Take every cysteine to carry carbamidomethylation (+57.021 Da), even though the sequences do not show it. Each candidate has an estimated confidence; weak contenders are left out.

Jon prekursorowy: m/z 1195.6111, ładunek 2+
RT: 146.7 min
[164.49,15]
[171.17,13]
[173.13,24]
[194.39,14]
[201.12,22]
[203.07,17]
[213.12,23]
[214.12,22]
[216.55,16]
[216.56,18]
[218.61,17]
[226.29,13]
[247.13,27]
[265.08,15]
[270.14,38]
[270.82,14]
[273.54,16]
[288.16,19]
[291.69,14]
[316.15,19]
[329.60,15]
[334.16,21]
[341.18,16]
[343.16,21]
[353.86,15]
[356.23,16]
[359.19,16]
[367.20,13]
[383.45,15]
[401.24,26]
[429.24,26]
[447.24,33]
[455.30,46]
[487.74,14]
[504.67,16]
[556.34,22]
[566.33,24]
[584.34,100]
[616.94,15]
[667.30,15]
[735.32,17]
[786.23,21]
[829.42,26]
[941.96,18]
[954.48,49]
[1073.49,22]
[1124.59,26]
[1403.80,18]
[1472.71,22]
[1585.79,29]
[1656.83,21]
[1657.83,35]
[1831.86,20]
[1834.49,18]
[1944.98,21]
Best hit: KINVEPDGTGLTCSLASSILSDL [0.99]
PTMs: only the fixed ones
Elemental formula: C101H172N26O38S
Calculated monoisotopic mass: 2389.2047 Da
Mass error: +1.3 ppm
Intensity explained: 52%
Order taken from the database: K1-N3, P6-T9, G10-L11, T12-S14, S17-I19, D22-L23
Matched peaks:
247.13: y2
270.14: internal SSI-H2O
288.16: internal SSI
316.15: y3-H2O
334.16: y3
343.16: internal NVE
356.23: b3
359.19: internal SLAS
401.24: internal SSIL
429.24: y4-H2O
447.24: y4
455.30: b4
556.34: a5
566.33: b5-H2O
584.34: b5
954.48: b9
1124.59: b11
1472.71: b14
1585.79: b15
1656.83: b16
1657.83: b16 isotope

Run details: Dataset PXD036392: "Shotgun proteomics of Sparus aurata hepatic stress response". Organism: Sparus aurata. Sample details: material: liver; trial: net handling; time: 45 days. The sample was digested using trypsin. Instrument of acquisition: Q Exactive.